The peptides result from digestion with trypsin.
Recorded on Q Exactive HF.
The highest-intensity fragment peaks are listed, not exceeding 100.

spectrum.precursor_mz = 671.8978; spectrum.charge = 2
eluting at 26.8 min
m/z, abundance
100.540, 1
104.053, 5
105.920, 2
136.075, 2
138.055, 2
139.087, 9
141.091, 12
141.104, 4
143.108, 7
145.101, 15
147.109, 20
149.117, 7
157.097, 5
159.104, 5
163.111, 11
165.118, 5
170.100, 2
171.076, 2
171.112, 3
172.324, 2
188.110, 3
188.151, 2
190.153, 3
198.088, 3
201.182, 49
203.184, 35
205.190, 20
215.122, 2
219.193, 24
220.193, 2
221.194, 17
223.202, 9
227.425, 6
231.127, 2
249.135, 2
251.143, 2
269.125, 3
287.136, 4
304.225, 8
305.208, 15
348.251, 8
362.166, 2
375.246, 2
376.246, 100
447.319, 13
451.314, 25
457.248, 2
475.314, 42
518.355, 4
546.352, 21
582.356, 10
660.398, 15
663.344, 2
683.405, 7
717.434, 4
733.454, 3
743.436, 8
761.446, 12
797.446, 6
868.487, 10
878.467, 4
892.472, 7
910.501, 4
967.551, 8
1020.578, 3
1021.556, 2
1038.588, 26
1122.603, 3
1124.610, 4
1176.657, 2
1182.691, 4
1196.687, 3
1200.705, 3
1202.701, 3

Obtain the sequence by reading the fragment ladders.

A neutral mass of 1341.781 Da follows from the precursor at m/z 671.8978 with charge 2+.

y series (read from the C-terminus; start 19.018, water plus a proton):
y1 451.314: +432.296 = K(+304.21)
y2 582.356: +131.042 = M
y3 683.405: +101.049 = T
y4 797.446: +114.041 = N
y5 868.487: +71.041 = A
y6 967.551: +99.064 = V
Remainder from the last y ion to MH+: 375.24 = A with the terminal +304.21

b series, read from the N-terminus, starting from a proton (1.007):
b1 376.246: +375.239 = A with the terminal +304.21
b2 475.314: +99.068 = V
b3 546.352: +71.038 = A
b4 660.398: +114.046 = N
b5 761.446: +101.048 = T
b6 892.472: +131.026 = M
Subtract the last b ion from the whole peptide (MH+, less water): 432.31 = K(+304.21)

Match = [iTRAQ8plex]-AVANTMK[iTRAQ8plex], mass (calc.) = 1341.790 Da.

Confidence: near certain
Ion assignments: 104.053 (immonium M) | 171.112 (int. VA) | 269.125 (int. ANT-H2O) | 287.136 (int. ANT) | 348.251 (a1) | 376.246 (b1) | 447.319 (a2) | 451.314 (y1) | 475.314 (b2) | 518.355 (a3) | 546.352 (b3) | 582.356 (y2) | 660.398 (b4) | 683.405 (y3) | 743.436 (b5-H2O) | 761.446 (b5) | 797.446 (y4) | 868.487 (y5) | 892.472 (b6) | 967.551 (y6)